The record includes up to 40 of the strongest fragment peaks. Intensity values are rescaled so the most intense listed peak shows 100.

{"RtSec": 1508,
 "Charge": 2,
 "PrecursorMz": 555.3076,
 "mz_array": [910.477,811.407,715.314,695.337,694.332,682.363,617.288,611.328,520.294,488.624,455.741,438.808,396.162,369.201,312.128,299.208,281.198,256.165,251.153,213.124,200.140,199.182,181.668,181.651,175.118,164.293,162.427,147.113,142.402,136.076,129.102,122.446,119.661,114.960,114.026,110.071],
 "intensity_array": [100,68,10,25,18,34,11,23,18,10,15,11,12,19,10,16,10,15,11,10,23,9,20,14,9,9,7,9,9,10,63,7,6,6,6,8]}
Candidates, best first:
- AKVEALEHGR (very high)
PTMs: none
Elemental formula: C47H80N16O15
Monoisotopic mass: 1108.5989 Da
Share of listed intensity explained: 49%
Cleavages seen: 6 of 9
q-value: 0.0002
Source protein: Possible dehydrogenase/reductase (Rv0331, O07255)
Position in protein: 139-148
Organism: Mycobacterium tuberculosis
Fragment matches:
175.12 y1
369.20 y3
611.33 y5
682.36 y6
811.41 y7
910.48 y8
455.74 y8++
200.14 b2
299.21 b3
281.20 b3-H2O
110.07 immonium H

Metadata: Sample origin: Mycobacterium tuberculosis H37Rv. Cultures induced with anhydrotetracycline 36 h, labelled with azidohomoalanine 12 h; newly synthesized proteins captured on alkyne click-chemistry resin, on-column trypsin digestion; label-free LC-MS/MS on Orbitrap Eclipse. The peptides result from digestion with trypsin. Instrument used: Orbitrap Eclipse.